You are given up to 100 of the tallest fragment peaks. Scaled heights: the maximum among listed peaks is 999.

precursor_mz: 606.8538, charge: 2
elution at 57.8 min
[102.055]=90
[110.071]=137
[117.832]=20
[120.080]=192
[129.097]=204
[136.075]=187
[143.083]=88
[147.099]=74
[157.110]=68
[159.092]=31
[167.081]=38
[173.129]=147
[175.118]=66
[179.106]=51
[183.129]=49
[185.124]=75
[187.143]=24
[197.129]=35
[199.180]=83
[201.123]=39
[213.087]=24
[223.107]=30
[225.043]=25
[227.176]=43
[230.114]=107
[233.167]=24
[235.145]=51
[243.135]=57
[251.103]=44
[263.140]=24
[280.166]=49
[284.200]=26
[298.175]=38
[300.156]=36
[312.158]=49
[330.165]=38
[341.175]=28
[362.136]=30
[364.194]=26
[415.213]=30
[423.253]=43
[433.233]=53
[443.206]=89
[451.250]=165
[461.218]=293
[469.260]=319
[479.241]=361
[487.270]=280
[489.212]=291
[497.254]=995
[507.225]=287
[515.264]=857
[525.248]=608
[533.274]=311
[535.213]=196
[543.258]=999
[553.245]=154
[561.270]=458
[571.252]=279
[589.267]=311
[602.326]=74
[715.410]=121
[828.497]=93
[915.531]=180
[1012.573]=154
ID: SLPSLLQELGR
Probability: 90%
Monoisotopic mass: 1211.6874 Da
Precursor mass error: +4.7 ppm
Intensity explained: 11%
Bonds covered: 6 of 10
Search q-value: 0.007
Order taken from the database: S1-L2, Q7-G10
Assigned peaks: 102.055: E immonium | 157.110: y1-18 | 173.129: a2 | 175.118: y1 | 201.123: b2 | 280.166: b3-18 | 298.175: b3 | 602.326: y5 | 715.410: y6 | 828.497: y7 | 915.531: y8 | 1012.573: y9

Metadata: The proteins were cleaved with trypsin.